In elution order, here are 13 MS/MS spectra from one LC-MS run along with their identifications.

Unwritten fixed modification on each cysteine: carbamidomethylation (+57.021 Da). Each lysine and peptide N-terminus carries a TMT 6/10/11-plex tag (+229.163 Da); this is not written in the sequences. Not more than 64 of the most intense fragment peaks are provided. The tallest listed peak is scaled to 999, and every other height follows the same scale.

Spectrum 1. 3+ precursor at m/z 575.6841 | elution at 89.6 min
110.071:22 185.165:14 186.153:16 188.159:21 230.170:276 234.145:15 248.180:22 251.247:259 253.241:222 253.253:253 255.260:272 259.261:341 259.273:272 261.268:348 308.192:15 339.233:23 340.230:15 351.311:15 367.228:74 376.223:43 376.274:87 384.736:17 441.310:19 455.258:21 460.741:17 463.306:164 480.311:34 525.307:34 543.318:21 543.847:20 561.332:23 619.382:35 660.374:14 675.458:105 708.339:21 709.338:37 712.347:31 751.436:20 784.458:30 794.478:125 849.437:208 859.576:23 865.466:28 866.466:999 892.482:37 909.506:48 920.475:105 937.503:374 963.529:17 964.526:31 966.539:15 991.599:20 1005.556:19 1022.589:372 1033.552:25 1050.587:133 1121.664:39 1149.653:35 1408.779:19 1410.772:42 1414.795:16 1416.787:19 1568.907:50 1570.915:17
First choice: HLRDDAIVLSK [very strong]
Mods: only the fixed ones; Observed mass: 1724.030 Da
What each peak is:
110.07 immonium H
230.17 intact tag
339.23 a1+
367.23 b1+
376.22 b4++
376.27 y1+
460.74 b6-NH3++
463.31 y2+
480.31 b2+
619.38 b3-NH3+
675.46 y4+
751.44 b4+
849.44 b5-NH3+
859.58 y6+
866.47 b5+
909.51 a6+
920.48 b6-NH3+
937.50 b6+
1022.59 a7+
1033.55 b7-NH3+
1050.59 b7+
1121.66 a8+
1149.65 b8+

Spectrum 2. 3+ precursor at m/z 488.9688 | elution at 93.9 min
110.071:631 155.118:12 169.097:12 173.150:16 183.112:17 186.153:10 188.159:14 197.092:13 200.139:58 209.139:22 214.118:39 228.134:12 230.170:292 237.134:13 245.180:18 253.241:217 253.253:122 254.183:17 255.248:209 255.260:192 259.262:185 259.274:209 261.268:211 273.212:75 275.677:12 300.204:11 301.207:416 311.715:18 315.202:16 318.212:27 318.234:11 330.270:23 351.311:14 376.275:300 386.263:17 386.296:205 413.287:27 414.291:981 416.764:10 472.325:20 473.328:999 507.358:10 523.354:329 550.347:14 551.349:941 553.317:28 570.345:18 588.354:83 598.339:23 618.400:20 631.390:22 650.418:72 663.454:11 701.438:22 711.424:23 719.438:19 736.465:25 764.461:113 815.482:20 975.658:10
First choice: AIHVNIDPK [very strong]
Mods: only the fixed ones; Observed mass: 1463.885 Da
What each peak is:
110.07 immonium H
200.14 int NI-CO
209.14 int HV-CO
214.12 int VN
228.13 int NI
230.17 intact tag
237.13 int HV
273.21 a1+
301.21 b1+
376.28 y1+
386.30 a2+
414.29 b2+
473.33 y2+
523.35 a3+
551.35 b3+
570.35 y3-H2O+
588.35 y3+
650.42 b4+
701.44 y4+
736.47 a5+
764.46 b5+
815.48 y5+

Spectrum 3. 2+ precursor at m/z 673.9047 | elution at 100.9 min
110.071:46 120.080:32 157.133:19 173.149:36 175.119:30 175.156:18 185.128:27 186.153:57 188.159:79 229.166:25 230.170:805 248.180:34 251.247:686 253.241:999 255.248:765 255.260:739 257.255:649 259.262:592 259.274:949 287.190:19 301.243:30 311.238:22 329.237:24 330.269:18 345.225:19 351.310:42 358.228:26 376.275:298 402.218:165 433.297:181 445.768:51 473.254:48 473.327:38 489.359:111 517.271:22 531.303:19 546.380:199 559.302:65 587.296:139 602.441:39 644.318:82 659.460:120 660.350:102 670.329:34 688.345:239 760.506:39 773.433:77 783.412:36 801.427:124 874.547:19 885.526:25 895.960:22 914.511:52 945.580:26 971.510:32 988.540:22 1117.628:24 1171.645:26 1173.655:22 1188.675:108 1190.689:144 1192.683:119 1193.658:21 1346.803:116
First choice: GDANTILGK [very strong]
Mods: only the fixed ones; Observed mass: 1345.795 Da
What each peak is:
230.17 intact tag
287.19 b1+
376.28 y1+
402.22 b2+
433.30 y2+
473.25 b3+
546.38 y3+
559.30 a4+
587.30 b4+
659.46 y4+
660.35 a5+
670.33 b5-H2O+
688.35 b5+
760.51 y5+
773.43 a6+
783.41 b6-H2O+
801.43 b6+
874.55 y6+
914.51 b7+
945.58 y7+
1346.80 precursor+

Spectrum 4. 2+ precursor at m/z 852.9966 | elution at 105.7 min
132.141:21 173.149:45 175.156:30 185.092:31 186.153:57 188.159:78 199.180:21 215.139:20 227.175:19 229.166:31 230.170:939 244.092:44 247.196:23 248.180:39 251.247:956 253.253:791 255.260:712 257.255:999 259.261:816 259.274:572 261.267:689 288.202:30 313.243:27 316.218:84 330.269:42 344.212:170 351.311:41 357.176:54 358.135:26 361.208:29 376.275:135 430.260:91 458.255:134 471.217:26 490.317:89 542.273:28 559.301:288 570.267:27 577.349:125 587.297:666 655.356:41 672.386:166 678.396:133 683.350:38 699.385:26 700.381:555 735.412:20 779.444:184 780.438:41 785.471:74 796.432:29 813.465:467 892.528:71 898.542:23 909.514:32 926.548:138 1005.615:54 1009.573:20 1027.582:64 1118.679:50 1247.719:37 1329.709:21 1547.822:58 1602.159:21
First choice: NNELLITTSNK [very strong]
Mods: only the fixed ones; Observed mass: 1703.979 Da
What each peak is:
230.17 intact tag
316.22 a1+
344.21 b1+
357.18 int NEL
376.28 y1+
430.26 a2+
458.26 b2+
490.32 y2+
559.30 a3+
570.27 b3-NH3+
577.35 y3+
587.30 b3+
672.39 y10-H2O++
678.40 y4+
683.35 b4-NH3+
700.38 b4+
779.44 y5+
785.47 a5+
796.43 b5-NH3+
813.47 b5+
892.53 y6+
909.51 b6-NH3+
926.55 b6+
1005.62 y7+
1329.71 b10+

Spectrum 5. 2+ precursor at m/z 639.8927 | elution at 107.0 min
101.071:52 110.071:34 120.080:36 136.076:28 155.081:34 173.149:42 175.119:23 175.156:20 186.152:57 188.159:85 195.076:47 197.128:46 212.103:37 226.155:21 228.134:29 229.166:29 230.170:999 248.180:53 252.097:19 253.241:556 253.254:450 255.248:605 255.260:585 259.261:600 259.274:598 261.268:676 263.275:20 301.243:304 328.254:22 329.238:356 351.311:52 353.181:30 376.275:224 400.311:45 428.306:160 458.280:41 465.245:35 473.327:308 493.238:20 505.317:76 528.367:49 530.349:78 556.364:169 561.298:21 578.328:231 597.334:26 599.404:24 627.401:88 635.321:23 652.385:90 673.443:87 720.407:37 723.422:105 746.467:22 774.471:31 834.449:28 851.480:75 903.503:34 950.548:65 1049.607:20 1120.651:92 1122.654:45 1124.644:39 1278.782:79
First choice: VVQAFEK [very strong]
Mods: only the fixed ones; Observed mass: 1277.771 Da
What each peak is:
101.07 immonium Q
120.08 immonium F
230.17 intact tag
301.24 a1+
329.24 b1+
376.28 y1+
400.31 a2+
428.31 b2+
505.32 y2+
528.37 a3+
556.36 b3+
599.40 a4+
627.40 b4+
652.39 y3+
723.42 y4+
774.47 b5+
834.45 y5-NH3+
851.48 y5+
903.50 b6+
950.55 y6+
1278.78 precursor+

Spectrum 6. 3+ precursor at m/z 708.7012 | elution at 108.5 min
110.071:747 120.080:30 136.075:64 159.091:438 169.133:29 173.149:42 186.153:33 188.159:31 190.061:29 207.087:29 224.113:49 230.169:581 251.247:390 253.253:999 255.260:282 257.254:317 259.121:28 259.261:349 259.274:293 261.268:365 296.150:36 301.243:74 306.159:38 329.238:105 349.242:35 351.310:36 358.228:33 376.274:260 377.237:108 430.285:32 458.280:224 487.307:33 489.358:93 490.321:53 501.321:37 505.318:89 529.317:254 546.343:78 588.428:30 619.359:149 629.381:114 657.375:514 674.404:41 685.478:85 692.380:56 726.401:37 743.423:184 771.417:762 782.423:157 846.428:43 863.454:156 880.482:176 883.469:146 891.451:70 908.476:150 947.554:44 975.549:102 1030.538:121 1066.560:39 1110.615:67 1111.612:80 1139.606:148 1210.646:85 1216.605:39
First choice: VEAQNHWFTYNEK [very strong]
Mods: only the fixed ones; Observed mass: 2123.082 Da
What each peak is:
110.07 immonium H
120.08 immonium F
136.08 immonium Y
159.09 immonium W
230.17 intact tag
301.24 a1+
329.24 b1+
376.27 y1+
430.29 a2+
458.28 b2+
487.31 y2-H2O+
501.32 a3+
505.32 y2+
529.32 b3+
619.36 y3+
629.38 a4+
657.38 b4+
743.42 a5+
771.42 b5+
782.42 y4+
880.48 a6+
883.47 y5+
891.45 b6-NH3+
908.48 b6+
1030.54 y6+

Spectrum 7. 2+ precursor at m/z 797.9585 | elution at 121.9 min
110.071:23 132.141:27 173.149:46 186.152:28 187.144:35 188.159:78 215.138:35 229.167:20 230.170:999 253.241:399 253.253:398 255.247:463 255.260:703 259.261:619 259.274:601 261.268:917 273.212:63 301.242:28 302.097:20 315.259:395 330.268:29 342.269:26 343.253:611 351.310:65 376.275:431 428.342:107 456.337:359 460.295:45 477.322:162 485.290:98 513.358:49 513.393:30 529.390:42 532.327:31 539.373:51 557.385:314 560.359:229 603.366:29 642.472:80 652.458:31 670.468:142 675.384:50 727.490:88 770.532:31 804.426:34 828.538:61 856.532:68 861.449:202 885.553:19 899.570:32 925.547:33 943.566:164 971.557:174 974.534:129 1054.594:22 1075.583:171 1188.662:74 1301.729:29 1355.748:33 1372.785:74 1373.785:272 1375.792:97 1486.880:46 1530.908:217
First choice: LITLGEDM[+15.9949]TK [very strong]
Mods: oxidation on M8; Observed mass: 1593.902 Da
What each peak is:
230.17 intact tag
302.10 int GED
315.26 a1+
343.25 b1+
376.28 y1+
428.34 a2+
456.34 b2+
460.30 y2-NH3+
477.32 y2+
529.39 a3+
539.37 b3-H2O+
557.39 b3+
560.36 y3-CH4SO+
642.47 a4+
652.46 b4-H2O+
670.47 b4+
675.38 y4-CH4SO+
727.49 b5+
804.43 y5-CH4SO+
828.54 a6+
856.53 b6+
861.45 y6-CH4SO+
943.57 a7+
971.56 b7+
974.53 y7-CH4SO+
1054.59 b8-CH4SO+
1075.58 y8-CH4SO+
1188.66 y9-CH4SO+

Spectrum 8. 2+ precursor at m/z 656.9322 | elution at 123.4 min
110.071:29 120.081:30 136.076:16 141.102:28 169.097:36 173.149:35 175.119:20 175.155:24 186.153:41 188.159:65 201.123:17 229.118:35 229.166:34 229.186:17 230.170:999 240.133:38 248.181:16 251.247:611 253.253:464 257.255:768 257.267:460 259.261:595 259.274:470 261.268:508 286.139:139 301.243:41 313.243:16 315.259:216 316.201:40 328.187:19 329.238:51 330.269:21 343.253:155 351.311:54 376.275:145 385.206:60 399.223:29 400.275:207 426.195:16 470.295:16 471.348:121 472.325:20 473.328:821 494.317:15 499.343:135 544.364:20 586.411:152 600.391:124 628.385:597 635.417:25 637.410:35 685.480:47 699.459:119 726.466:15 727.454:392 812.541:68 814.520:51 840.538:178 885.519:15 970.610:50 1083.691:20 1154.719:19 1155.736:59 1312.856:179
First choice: IGVEVLPK [very strong]
Mods: only the fixed ones; Observed mass: 1311.850 Da
What each peak is:
230.17 intact tag
286.14 int GVE
315.26 a1+
328.19 int VEV
343.25 b1+
376.28 y1+
385.21 int GVEV
400.28 b2+
471.35 a3+
473.33 y2+
499.34 b3+
586.41 y3+
600.39 a4+
628.39 b4+
685.48 y4+
699.46 a5+
727.45 b5+
812.54 a6+
814.52 y5+
840.54 b6+
970.61 y7+
1312.86 precursor+

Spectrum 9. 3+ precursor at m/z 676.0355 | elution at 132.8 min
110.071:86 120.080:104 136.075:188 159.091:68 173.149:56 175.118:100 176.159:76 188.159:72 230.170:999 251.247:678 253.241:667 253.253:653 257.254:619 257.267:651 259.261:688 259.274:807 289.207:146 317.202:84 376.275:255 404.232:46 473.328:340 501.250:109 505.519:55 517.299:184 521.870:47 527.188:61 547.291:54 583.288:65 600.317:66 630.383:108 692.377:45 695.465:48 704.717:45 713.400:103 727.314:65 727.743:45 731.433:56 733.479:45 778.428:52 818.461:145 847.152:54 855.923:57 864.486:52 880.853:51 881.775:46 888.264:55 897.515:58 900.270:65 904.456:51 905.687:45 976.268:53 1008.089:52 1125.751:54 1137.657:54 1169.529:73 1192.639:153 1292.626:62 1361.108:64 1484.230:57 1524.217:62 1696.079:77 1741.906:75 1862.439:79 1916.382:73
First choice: GVMLTSLNYETDPK [strong]
Mods: only the fixed ones; Observed mass: 2025.085 Da
What each peak is:
136.08 immonium Y
230.17 intact tag
376.28 y1+
473.33 y2+
517.30 b3+
630.38 b4+
731.43 b5+
818.46 b6+

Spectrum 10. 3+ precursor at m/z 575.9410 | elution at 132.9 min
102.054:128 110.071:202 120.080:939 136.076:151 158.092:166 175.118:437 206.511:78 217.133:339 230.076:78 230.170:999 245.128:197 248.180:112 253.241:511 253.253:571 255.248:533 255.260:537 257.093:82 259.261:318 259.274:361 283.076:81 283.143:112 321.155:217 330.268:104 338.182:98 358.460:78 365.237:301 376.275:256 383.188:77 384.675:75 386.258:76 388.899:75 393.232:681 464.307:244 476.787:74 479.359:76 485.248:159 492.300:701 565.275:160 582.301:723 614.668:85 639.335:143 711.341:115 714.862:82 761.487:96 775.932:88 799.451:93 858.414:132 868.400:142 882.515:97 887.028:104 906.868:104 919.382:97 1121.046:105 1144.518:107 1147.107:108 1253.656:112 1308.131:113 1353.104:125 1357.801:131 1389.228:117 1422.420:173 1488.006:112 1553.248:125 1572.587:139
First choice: YVM[+15.9949]NDFEPFYR [very strong]
Mods: oxidation on M3; Observed mass: 1724.801 Da
What each peak is:
102.05 immonium E
120.08 immonium F
136.08 immonium Y
158.09 y1-NH3+
175.12 y1+
217.13 int PF-CO
230.08 int ND
230.17 intact tag
245.13 int PF
283.14 y4-NH3++
321.16 y2-NH3+
338.18 y2+
365.24 a1+
393.23 b1+
464.31 a2+
485.25 y3+
492.30 b2+
565.28 y4-NH3+
582.30 y4+
639.34 b3+
711.34 y5+
858.41 y6+
868.40 b5+
1144.52 b7+

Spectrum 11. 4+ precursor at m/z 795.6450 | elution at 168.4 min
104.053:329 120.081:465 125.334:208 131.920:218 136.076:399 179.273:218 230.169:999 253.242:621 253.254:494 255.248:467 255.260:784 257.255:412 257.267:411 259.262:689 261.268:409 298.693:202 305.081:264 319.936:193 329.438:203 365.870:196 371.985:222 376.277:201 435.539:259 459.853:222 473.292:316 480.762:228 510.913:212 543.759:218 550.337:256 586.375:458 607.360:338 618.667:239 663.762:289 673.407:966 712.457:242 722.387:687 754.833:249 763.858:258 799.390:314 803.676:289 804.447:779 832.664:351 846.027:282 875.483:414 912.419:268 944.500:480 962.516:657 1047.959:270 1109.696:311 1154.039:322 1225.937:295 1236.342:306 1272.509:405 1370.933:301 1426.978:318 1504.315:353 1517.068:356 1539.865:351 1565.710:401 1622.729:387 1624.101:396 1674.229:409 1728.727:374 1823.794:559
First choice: GVSISMASLYQPAEDGTFTCLDGSSK [strong]
Mods: only the fixed ones; Observed mass: 3178.551 Da
What each peak is:
104.05 immonium M
120.08 immonium F
136.08 immonium Y
230.17 intact tag
376.28 y1+
473.29 b3+
550.34 y3+
586.38 b4+
607.36 y4+
673.41 b5+
722.39 y5+
804.45 b6+
875.48 b7+
944.50 b8-H2O+
962.52 b8+

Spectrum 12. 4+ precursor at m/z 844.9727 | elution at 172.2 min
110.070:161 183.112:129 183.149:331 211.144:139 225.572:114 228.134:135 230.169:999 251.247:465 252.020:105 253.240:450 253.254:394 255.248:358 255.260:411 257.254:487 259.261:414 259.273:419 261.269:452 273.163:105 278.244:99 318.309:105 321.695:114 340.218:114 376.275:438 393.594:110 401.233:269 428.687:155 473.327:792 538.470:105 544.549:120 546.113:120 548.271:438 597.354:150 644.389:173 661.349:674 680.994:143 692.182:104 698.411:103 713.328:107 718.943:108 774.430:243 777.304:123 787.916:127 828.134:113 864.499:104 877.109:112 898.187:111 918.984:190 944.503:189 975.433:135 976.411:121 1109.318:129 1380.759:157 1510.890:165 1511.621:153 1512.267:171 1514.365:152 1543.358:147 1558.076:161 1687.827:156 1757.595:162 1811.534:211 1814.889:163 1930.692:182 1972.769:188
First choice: GNM[+15.9949]LLSTPILEDIKIEYDVNGNPK [strong]
Mods: oxidation on M3; Observed mass: 3375.862 Da
What each peak is:
230.17 intact tag
376.28 y1+
401.23 b2+
473.33 y2+
548.27 b3+
597.35 b4-CH4SO+
644.39 y4+
661.35 b4+
774.43 b5+
944.50 b7-H2O+

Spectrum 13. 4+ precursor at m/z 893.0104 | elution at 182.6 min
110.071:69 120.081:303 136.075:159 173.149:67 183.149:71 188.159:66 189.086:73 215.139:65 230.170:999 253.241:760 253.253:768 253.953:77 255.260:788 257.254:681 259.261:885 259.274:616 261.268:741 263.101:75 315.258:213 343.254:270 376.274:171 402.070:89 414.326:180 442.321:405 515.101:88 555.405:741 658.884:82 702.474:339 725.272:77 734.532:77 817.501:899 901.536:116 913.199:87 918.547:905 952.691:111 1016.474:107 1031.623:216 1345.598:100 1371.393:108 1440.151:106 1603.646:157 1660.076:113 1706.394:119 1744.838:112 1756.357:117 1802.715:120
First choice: IVLFDTLLEDYSPLNKEEEEKK [strong]
Mods: only the fixed ones; Observed mass: 3568.012 Da
What each peak is:
120.08 immonium F
136.08 immonium Y
230.17 intact tag
315.26 a1+
343.25 b1+
376.27 y1+
414.33 a2+
442.32 b2+
555.41 b3+
702.47 b4+
817.50 b5+
918.55 b6+
1031.62 b7+

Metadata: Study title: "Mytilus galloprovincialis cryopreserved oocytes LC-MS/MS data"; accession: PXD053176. The material is from Mytilus galloprovincialis. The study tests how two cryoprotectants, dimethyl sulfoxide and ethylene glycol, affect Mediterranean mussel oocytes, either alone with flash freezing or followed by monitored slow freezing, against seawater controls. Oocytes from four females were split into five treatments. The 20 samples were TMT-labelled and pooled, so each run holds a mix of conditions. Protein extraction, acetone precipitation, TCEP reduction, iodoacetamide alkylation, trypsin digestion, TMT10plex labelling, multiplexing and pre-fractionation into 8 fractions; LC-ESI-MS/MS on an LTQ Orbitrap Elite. Sample conditions: material: oocytes; multiplexed conditions: seawater control, DMSO 1.5 M, ethylene glycol 1.5 M, each cryoprotectant with flash freezing or monitored slow freezing; fraction: 5. Cleavage enzyme: trypsin. The instrument used was LTQ Orbitrap Elite.